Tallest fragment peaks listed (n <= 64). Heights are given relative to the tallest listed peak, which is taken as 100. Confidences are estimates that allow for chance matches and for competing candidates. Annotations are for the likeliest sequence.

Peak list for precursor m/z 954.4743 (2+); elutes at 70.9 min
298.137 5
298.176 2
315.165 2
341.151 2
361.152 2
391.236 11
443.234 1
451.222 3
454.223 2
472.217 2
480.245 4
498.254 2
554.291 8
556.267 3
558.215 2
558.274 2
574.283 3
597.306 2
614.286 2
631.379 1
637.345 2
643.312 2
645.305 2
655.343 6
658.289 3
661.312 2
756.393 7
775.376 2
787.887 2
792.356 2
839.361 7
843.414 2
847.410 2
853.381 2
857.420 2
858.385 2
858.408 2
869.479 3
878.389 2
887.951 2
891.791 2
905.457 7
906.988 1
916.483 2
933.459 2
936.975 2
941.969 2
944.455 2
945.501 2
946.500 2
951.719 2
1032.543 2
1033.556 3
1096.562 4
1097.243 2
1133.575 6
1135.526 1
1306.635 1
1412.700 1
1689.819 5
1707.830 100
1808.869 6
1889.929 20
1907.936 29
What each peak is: 1707.830: y14, 1907.936: precursor, 391.236: y3, 554.291: y4, 756.393: y6, 1808.869: y15, 655.343: y5, 1133.575: y9, 298.137: internal-PAE, 1689.819: y14-H2O, 480.245: b5-H2O, 869.479: y7, 661.312: b6, 1032.543: y8, 637.345: y5-H2O, 498.254: b5, 298.176: b3, 775.376: b7, 643.312: b6-H2O, 858.408: b8-H2O, 1135.526: b10-NH3
Match: VTPAEYNTYITTYPFK (prob. 0.99)
Calculated mass: 1906.9353 Da | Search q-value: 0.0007 | Protein match: Starch-binding associating with outer membrane (SAMN05444388_12127, A0A1M5VYZ5) | Species: Flavobacterium johnsoniae | Neutral mass: 1906.934 Da | Order not fixed by the main ion series: A4-E5, P14-K16

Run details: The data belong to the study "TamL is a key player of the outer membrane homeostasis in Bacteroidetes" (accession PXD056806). Organism: Flavobacterium johnsoniae. Conditions of this sample: medium: CYE medium. The protease used was trypsin. Data were collected on timsTOF Pro.